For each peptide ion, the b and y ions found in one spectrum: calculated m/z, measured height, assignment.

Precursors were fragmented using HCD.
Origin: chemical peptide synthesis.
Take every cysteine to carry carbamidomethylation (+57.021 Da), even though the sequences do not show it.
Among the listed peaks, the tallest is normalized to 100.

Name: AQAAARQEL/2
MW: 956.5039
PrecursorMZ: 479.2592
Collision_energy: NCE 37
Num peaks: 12
132.102 4 y1
200.103 41 b2
271.140 9 b3
389.203 2 y3
545.304 5 y4
569.315 1 b6
616.341 15 y5
687.378 34 y6
697.374 1 b7
758.416 100 y7
826.417 1 b8
886.474 1 y8

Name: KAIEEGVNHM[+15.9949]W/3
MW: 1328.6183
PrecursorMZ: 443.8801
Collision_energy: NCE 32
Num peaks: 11
200.139 20 b2
205.097 50 y1
313.223 46 b3
352.133 54 y2
442.266 65 b4
489.191 29 y3
571.309 28 b5
603.234 94 y4
628.330 100 b6
702.303 13 y5
759.324 21 y6

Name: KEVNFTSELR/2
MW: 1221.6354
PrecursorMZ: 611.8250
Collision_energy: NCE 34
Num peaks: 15
175.119 65 y1
258.145 21 b2
288.203 68 y2
357.213 31 b3
417.246 3 y3
471.256 4 b4
504.278 27 y4
605.325 56 y5
618.325 4 b5
719.372 2 b6
752.394 76 y6
866.437 99 y7
935.447 5 b8
965.505 100 y8
1094.548 62 y9

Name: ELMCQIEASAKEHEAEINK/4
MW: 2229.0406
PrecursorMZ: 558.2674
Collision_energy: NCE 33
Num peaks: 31
131.081 2 y2++
147.113 27 y1
243.134 43 b2
261.156 55 y2
374.174 10 b3
374.240 24 y3
419.214 4 y11+++
420.714 12 y7++
442.893 15 y12+++
503.282 11 y4
523.602 4 y14+++
534.205 4 b4
549.283 19 y9++
574.320 34 y5
584.801 18 y10++
619.632 41 y16+++
628.318 60 y11++
662.264 10 b5
663.312 5 y17+++
663.836 100 y12++
703.362 30 y6
728.357 96 y13++
775.348 4 b6
784.899 75 y14++
840.421 55 y7
848.929 24 y15++
928.944 17 y16++
969.464 26 y8
1097.559 9 y9
1168.596 4 y10
1255.628 3 y11

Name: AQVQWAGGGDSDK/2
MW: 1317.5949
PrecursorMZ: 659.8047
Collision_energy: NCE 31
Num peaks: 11
147.113 13 y1
200.103 100 b2
299.171 28 b3
427.230 7 b4
578.242 9 y6
613.309 6 b5
635.263 43 y7
706.300 55 y8
892.380 61 y9
1020.438 29 y10
1119.506 41 y11

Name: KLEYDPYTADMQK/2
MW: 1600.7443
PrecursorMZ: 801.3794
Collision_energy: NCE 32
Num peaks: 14
147.113 21 y1
242.186 21 b2
371.229 36 b3
406.212 30 y3
505.745 16 b8++
521.239 21 y4
592.276 23 y5
649.319 39 b5
693.324 15 y6
953.440 100 y8
1068.467 19 y9
1196.547 42 b10
1231.530 21 y10
1360.573 21 y11

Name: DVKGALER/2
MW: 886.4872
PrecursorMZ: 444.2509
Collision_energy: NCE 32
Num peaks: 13
175.119 12 y1
215.103 3 b2
304.162 1 y2
337.203 44 y6++
343.198 1 b3
386.737 12 y7++
400.219 3 b4
417.246 4 y3
471.256 1 b5
488.283 8 y4
545.304 100 y5
584.340 1 b6
673.399 37 y6

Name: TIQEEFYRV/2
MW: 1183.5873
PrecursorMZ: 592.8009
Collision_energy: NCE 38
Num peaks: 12
118.086 1 y1
215.139 18 b2
274.187 19 y2
292.663 1 y4++
343.198 4 b3
437.251 29 y3
584.319 48 y4
713.362 51 y5
842.404 56 y6
911.415 1 b7
970.463 100 y7
1083.547 3 y8

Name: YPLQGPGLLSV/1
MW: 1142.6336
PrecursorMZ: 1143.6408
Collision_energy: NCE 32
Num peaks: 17
205.118 4 y2
261.123 28 b2
318.202 7 y3
374.207 20 b3
488.308 1 y5
502.266 56 b4
559.287 34 b5
585.361 100 y6
642.382 81 y7
656.340 4 b6
713.362 17 b7
770.441 23 y8
826.446 52 b8
883.525 5 y9
939.530 40 b9
980.578 22 y10
1026.562 12 b10

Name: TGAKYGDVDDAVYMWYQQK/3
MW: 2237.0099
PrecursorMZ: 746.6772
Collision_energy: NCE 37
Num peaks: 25
147.113 32 y1
159.076 50 b2
230.114 13 b3
275.171 41 y2
347.164 10 b7++
358.208 18 b4
403.230 38 y3
454.211 23 b9++
511.725 71 b10++
521.272 28 b5
547.243 22 b11++
566.293 99 y4
578.293 9 b6
678.309 9 b13++
693.320 69 b7
752.373 100 y5
792.389 29 b8
883.413 66 y6
907.416 19 b9
1022.443 56 b10
1046.459 52 b18++
1046.476 52 y7
1093.480 52 b11
1145.545 14 y8
1192.548 26 b12

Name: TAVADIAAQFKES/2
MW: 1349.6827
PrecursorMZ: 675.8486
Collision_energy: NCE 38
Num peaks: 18
106.050 3 y1
173.092 100 b2
235.092 1 y2
272.160 33 b3
343.198 8 b4
363.187 26 y3
458.225 11 b5
510.256 15 y4
571.309 3 b6
638.314 4 y5
642.346 1 b7
709.352 8 y6
713.383 1 b8
780.389 9 y7
893.473 4 y8
1008.500 4 y9
1079.537 5 y10
1178.605 2 y11

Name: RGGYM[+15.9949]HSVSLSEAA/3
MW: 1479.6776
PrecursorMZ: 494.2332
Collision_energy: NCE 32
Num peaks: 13
161.092 56 y2
359.658 15 b6++
403.174 56 b7++
452.708 45 b8++
496.224 100 b9++
552.766 24 b10++
581.250 7 b5
596.282 39 b11++
660.804 29 b12++
718.309 11 b6
805.341 6 b7
904.409 11 b8
991.441 6 b9

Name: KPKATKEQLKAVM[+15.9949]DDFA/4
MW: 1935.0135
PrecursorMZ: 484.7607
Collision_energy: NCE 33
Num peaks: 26
226.155 30 b2
237.123 13 y2
263.671 1 b5++
327.719 3 b6++
354.250 4 b3
392.240 8 b7++
425.287 3 b4
441.610 5 b12+++
456.269 5 b8++
490.622 7 b13+++
512.811 10 b9++
526.335 8 b5
528.964 41 b14+++
567.306 100 b15+++
576.859 8 b10++
612.377 11 b11++
616.329 5 b16+++
654.430 5 b6
661.911 16 b12++
735.429 11 b13++
783.472 4 b7
792.943 9 b14++
850.456 28 b15++
911.531 2 b8
1024.615 4 b9
1152.710 1 b10

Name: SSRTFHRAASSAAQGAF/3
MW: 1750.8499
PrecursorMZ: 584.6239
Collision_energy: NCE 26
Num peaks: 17
166.086 48 y1
237.123 9 y2
294.145 5 y3
358.677 1 b6++
422.203 3 y4
436.728 1 b7++
472.246 1 b8++
493.241 1 y5
507.765 1 b9++
551.281 2 b10++
579.289 1 b5
594.797 2 b11++
630.316 20 b12++
665.834 47 b13++
729.863 48 b14++
758.374 100 b15++
793.893 97 b16++